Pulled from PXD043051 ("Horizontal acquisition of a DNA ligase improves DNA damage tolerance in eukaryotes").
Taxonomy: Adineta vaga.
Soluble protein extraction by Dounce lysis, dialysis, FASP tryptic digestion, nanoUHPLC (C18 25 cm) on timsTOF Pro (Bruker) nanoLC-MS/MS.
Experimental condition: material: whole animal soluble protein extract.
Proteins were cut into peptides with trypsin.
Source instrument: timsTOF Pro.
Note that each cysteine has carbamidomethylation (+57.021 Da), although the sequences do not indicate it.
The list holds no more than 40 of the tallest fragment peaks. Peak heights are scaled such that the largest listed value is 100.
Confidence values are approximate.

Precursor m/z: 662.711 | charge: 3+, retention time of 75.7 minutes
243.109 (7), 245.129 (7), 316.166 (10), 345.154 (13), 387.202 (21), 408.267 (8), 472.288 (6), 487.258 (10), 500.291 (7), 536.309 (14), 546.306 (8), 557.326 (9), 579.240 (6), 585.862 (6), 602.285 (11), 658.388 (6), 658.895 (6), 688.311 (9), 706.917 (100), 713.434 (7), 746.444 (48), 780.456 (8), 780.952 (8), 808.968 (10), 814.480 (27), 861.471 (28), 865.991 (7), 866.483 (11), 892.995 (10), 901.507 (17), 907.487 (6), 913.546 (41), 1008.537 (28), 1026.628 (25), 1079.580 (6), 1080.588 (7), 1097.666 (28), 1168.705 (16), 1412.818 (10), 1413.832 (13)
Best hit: AIANGFPFAAIVTRPEIAK
ID confidence: almost certain
Close rivals: none in contention
Modified residues: none
Calculated monoisotopic mass: 1985.1098 Da
Explained intensity: 63%
Cleavages seen: 13 of 18
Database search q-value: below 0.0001
Measured neutral mass: 1985.111 Da
Stretches of unproven order: A1-I2, P15-K19
Peak labels:
* 243.109 = int. ANG
* 245.129 = int. FP
* 316.166 = int. PFA
* 387.202 = int. PFAA
* 557.326 = y5
* 658.388 = y12++
* 658.895 = y12++ isotope
* 706.917 = y13++
* 713.434 = y6
* 780.456 = y14++
* 780.952 = y14++ isotope
* 808.968 = y15++
* 814.480 = y7
* 865.991 = y16++
* 892.995 = y17-NH3++
* 901.507 = y17++
* 913.546 = y8
* 1026.628 = y9
* 1097.666 = y10
* 1168.705 = y11
* 1412.818 = y13
* 1413.832 = y13 isotope
Probably co-isolated: TGSAFDPIEFIK (2+), giving y4 536.309, b6 579.240, y6 746.444, y7 861.471, y8 1008.537, y9 1079.580